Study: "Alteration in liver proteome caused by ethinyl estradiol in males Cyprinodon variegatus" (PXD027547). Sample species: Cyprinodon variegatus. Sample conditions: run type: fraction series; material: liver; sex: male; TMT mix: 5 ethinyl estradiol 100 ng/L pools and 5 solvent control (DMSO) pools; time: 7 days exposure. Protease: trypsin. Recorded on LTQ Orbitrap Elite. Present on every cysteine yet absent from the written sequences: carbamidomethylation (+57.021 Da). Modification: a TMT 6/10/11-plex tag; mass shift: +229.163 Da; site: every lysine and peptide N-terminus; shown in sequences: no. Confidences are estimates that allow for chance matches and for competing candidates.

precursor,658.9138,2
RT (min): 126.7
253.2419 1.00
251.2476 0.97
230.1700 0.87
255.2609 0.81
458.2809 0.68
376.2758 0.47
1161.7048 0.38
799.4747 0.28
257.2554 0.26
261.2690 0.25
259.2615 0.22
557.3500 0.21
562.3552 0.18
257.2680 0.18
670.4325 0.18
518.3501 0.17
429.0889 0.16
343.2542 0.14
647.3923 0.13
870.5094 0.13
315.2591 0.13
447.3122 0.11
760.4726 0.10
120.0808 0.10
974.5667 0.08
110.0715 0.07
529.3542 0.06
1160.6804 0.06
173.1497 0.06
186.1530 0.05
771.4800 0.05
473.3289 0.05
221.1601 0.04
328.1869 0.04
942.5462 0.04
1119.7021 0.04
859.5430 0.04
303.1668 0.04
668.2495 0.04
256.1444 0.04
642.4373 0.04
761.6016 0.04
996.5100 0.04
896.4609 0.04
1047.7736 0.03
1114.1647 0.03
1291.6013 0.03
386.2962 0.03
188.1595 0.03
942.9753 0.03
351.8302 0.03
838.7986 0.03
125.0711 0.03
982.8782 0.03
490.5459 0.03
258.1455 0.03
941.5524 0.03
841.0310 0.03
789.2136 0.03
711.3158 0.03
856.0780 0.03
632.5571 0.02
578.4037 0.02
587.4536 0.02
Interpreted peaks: 230.1700 (whole tag); 458.2809 (b2); 376.2758 (y1); 799.4747 (b5); 557.3500 (b3); 670.4325 (b4); 518.3501 (y3); 343.2542 (b1); 647.3923 (y4); 870.5094 (b6); 315.2591 (a1); 447.3122 (y2); 760.4726 (y5); 974.5667 (y7); 529.3542 (a3); 771.4800 (a5); 328.1869 (internal DVL); 859.5430 (y6); 642.4373 (a4); 941.5524 (b7)
Best hit: LDVLEAAK (0.99)
Chemical formula: C54[13C]8H107N11[15N]2O17
Calculated monoisotopic mass: 1315.8117 Da
Mass error: +1.0 ppm
Intensity explained: 41%
Bond coverage: 7 of 7
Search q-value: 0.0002
From protein: EGF-like domain-containing protein (A0A3Q2DQZ9)
Position in protein: 297-304
Taxon: Cyprinodon variegatus
Measured neutral mass: 1315.813 Da